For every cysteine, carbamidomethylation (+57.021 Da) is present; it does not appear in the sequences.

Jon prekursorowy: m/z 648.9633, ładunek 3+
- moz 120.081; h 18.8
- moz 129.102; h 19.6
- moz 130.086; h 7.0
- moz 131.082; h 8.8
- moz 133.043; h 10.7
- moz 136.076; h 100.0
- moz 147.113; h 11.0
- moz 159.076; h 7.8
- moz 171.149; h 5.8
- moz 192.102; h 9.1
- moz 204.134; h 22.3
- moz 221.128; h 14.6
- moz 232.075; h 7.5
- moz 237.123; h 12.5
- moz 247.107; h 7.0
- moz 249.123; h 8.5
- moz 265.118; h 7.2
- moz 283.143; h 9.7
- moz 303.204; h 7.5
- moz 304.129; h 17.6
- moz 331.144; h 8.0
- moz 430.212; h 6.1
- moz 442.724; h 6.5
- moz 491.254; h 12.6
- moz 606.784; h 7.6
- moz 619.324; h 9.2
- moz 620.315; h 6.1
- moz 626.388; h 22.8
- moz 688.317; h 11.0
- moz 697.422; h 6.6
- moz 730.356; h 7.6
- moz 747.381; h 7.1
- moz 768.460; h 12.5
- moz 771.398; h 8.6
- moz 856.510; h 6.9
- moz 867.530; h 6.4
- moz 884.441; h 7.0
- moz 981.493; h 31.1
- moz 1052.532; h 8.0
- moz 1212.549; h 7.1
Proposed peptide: GTYTFYCAPHQGAGMVGK (0.99)
Mods: only the fixed ones; Theoretical neutral mass: 1943.8658 Da; Error: +1.1 ppm; Explained intensity: 77%; Bonds covered: 11 of 17; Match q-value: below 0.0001; Measured neutral mass: 1943.868 Da; Order not shown by the fragments: G1-T2, Y3-F5, G12-M15
Peak annotations: imm. F at 120.081, y1-H2O at 129.102, y1-NH3 at 130.086, a2 at 131.082, imm. C(cam) at 133.043, imm. Y at 136.076, y1 at 147.113, b2 at 159.076, y2 at 204.134, internal TF-CO at 221.128, internal CA at 232.075, internal TY-CO at 237.123, internal TY-H2O at 247.107, internal TF at 249.123, internal TY at 265.118, y3 at 303.204, b3-H2O at 304.129, y9²⁺ at 442.724, y10²⁺ at 491.254, y12²⁺ at 606.784, y7 at 619.324, y13²⁺ at 688.317, y8-NH3 at 730.356, y8 at 747.381, y9 at 884.441, y10 at 981.493, y11 at 1052.532

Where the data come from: Origin (species): Solanum lycopersicum. The sample: strain: Micro-Tom; material: stamens from 10 mm floral buds. Peptides were generated by digestion with trypsin. Spectrometer: Q Exactive.